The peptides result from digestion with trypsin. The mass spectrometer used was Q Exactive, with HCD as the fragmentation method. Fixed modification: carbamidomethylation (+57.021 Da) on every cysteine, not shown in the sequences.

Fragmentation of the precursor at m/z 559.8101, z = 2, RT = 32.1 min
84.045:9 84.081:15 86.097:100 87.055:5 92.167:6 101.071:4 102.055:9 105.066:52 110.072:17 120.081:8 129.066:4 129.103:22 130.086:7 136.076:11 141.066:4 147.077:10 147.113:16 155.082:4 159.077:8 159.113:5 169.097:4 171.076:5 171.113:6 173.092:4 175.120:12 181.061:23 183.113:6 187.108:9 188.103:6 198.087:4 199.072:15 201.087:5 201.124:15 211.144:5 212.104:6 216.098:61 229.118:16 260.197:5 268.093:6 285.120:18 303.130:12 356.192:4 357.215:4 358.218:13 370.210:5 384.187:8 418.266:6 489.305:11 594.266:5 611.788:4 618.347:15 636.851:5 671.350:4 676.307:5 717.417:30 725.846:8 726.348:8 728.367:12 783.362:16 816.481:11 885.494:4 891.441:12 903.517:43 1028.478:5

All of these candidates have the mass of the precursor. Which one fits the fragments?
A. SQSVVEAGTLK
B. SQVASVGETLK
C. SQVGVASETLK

Best fit: A

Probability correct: 0.99
Annotated peaks:
| m/z | ion |
|---|---|
| 86.097 | immonium L/I |
| 216.098 | b2 |
| 903.517 | y9 |
| 717.417 | y7 |
| 129.103 | y1-H2O |
| 285.120 | b3-H2O |
| 229.118 | int(VE) |
| 147.113 | y1 |
| 199.072 | b2-NH3 |
| 84.081 | immonium K-NH3 |
| 618.347 | y6 |
| 201.124 | int(VE-CO) |
| 303.130 | b3 |
| 816.481 | y8 |
| 489.305 | y5 |
| 187.108 | int(SV) |
| 102.055 | immonium E |
| 84.045 | immonium E-H2O |
| 384.187 | b4-H2O |
| 159.077 | int(GT) |
| 130.086 | y1-NH3 |
| 418.266 | y4 |
| 188.103 | a2 |
| 260.197 | y2 |
| 201.087 | int(EA) |
| 159.113 | int(SV-CO) |
| 101.071 | immonium Q |
| 169.097 | int(SV-H2O) |
| 129.066 | int(AG) |
| 141.066 | int(GT-H2O) |
| 198.087 | b2-H2O |
| 173.092 | int(EA-CO) |